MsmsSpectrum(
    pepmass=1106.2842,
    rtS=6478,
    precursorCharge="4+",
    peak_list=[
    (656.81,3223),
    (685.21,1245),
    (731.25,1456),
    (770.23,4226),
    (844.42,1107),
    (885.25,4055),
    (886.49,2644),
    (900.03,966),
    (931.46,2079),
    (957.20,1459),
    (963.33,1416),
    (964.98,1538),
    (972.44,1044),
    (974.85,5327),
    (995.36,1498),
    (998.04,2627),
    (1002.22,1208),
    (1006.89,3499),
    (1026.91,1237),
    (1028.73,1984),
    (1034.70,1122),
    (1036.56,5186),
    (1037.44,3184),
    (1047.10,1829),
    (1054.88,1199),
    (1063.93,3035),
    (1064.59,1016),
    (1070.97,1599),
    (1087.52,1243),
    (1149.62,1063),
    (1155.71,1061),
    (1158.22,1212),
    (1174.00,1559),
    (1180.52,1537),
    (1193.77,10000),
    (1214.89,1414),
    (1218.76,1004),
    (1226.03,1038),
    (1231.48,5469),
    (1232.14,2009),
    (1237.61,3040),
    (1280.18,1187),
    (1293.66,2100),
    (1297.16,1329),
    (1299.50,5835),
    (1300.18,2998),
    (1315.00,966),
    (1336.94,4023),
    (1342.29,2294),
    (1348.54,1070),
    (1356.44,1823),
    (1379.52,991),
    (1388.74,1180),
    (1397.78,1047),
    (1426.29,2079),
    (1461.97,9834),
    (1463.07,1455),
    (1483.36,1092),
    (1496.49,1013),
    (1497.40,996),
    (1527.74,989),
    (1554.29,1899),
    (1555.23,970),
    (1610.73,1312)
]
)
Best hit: GLDLQGFLNDLENAPEFSIFVLHACAHNPTGTDPTPEQWK, high
Molecular formula: C199H293N51O62S
Precursor mass error: +0.3 ppm
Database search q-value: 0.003
Residues the ladder does not order: G1-L4, G6-F7, D10-E12, N13-A14, P15-E16, F17-N28, P29-D33, P34-W39
Fragment matches: 885.25 [y7], 1356.44 [y12], 1348.54 [y24^2], 1461.97 [y26^2 +PE], 974.85 [y26^3], 1554.29 [y28^2 +NA], 1036.56 [y28^3], 1155.71 [y31^3 +DLE], 1193.77 [y32^3 +N], 1299.50 [y35^3 +GFL], 1342.29 [y36^3 +Q], 731.25 [b7], 844.42 [b8 +L], 1426.29 [b39^3], 1231.48 [y22^2 or y33^3]

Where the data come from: The sample was digested using trypsin. Fragmented by CID. Fragment masses are of low resolution, good to about 0.5 m/z.